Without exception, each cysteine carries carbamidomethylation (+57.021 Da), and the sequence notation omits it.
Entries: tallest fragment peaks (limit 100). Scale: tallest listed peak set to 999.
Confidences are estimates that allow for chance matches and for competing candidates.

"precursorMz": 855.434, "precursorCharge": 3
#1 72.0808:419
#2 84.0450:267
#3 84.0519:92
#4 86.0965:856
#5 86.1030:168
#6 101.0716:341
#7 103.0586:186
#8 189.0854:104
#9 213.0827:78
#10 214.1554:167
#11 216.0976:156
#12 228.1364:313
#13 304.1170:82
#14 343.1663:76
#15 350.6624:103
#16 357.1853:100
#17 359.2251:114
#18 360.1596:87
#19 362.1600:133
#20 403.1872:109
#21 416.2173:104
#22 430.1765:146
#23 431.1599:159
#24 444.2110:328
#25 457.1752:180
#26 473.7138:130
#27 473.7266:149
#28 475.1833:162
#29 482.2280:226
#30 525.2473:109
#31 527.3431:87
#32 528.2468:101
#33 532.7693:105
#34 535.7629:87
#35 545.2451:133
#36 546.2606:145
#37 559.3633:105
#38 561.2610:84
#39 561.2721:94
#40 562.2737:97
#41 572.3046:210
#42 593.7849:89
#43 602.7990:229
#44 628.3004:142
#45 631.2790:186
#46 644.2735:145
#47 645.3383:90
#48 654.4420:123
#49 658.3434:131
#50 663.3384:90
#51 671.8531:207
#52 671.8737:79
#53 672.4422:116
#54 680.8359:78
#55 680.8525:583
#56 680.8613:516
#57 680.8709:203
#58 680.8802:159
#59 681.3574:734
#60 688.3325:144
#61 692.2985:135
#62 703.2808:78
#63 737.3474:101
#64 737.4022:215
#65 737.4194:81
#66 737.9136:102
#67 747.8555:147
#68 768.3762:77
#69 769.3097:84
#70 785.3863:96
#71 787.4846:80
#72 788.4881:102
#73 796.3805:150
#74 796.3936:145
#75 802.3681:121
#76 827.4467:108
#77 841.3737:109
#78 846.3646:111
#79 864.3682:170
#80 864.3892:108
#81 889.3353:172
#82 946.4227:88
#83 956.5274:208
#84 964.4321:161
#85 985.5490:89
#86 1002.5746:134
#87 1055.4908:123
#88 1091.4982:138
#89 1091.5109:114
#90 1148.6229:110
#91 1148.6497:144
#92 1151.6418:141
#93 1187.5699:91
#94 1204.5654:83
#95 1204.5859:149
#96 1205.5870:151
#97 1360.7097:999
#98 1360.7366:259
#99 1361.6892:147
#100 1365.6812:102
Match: QSMTLSSEVQIPDFDVDLGTILR (0.90)
PTMs: none
Chemical formula: C111H182N28O39S
Monoisotopic mass: 2563.2840 Da
Cleavages seen: 8 of 22
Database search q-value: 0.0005
From protein: Apolipoprotein B-100 (APOB, P04114)
Residues: 1056-1078
Protein's organism: Homo sapiens
Measured neutral mass: 2563.280 Da
Order not shown by the fragments: Q1-S2, M3-L5, S6-E8, V9-Q10, P12-D13, F14-D17, G19-R23
Peaks accounted for: immonium V (72.0808), immonium E-H2O (84.0450), immonium L/I (86.0965), a1 (101.0716), b2 (216.0976), b4-H2O (430.1765), b4-NH3 (431.1599), int SEVQ (444.2110), int PDFD (475.1833), y5 (559.3633), b5 (561.2721), b6-NH3 (631.2790), y6-H2O (654.4420), y12-H2O++ (671.8531), y6 (672.4422), y12++ (680.8613), y12++ isotope (681.3574), y13++ (737.4022), b8-H2O (846.3646), b8 (864.3682), b9-NH3 (946.4227), b10 (1091.4982), y10 (1148.6229), b11-NH3 (1187.5699), b11 (1204.5859), b11 isotope (1205.5870), y12 (1360.7097)

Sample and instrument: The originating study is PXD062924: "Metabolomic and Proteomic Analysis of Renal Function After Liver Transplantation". Species of origin: Homo sapiens. Recorded for this sample: run type: pooled QC; method: iterative MS/MS, 8 µl injection, HSA/immunoglobulin depleted. The protease used was trypsin. Ion dissociation was performed by CID.